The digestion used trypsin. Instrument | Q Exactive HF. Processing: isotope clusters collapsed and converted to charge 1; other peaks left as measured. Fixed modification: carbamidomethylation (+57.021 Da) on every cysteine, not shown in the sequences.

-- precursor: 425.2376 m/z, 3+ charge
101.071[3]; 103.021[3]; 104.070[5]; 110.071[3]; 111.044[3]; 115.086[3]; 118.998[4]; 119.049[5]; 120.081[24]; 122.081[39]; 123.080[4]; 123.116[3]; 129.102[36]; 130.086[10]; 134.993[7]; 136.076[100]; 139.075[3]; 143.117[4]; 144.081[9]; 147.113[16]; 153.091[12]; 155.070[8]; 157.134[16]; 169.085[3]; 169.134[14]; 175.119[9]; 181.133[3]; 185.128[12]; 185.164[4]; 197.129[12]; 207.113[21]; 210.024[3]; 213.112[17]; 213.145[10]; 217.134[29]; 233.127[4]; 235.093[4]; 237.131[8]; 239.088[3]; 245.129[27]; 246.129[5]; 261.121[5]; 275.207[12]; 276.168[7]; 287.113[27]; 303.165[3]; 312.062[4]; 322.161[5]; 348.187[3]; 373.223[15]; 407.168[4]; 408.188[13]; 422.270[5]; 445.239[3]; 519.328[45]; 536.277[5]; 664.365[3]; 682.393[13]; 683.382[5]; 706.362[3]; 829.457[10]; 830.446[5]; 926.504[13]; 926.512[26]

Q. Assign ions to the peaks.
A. 136.076 [imm. Y]; 519.328 [y4]; 129.102 [y1-H2O]; 926.512 [y7]; 120.081 [imm. F]; 147.113 [y1]; 157.134 [a2]; 373.223 [internal-PFK]; 682.393 [y5]; 408.188 [internal-YPF]; 185.128 [b2]; 275.207 [y2]; 130.086 [y1-NH3]; 829.457 [y6]; 422.270 [y3]; 445.239 [b4]; 348.187 [b3]

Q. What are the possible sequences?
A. IAYPFYPFKK
Confidence: 99%

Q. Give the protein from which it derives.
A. Small ribosomal subunit protein mS45 (MRPS35, P53292, Saccharomyces cerevisiae), residues 32 to 41.

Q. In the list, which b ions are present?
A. b2, b3 and b4.